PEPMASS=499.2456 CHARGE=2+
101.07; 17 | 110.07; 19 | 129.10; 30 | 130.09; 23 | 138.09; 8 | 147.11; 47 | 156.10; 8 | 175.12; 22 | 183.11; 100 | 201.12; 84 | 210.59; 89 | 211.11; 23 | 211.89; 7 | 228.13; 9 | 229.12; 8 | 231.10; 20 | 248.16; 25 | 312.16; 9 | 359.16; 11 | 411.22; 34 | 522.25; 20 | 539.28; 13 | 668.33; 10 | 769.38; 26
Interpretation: EVTEQYTK (almost certain)
Modified residues: none
Calculated monoisotopic mass: 996.4764 Da
Intensity explained: 61%
Species: Bacillus subtilis
Residues the ladder does not order: E1-V2
Fragment matches:
* 101.07 = Q immonium
* 129.10 = y1-H2O
* 130.09 = y1-NH3
* 147.11 = y1
* 201.12 = a2
* 211.11 = b2-H2O
* 229.12 = b2
* 231.10 = int(TE)
* 248.16 = y2
* 312.16 = b3-H2O
* 359.16 = int(TEQ)
* 411.22 = y3
* 522.25 = y4-NH3
* 539.28 = y4
* 668.33 = y5
* 769.38 = y6

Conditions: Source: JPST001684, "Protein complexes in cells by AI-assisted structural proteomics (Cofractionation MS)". Sample origin: Bacillus subtilis subsp. subtilis str. 168. The sample: strain: 168. Digestion protease: trypsin. Which instrument? Q Exactive.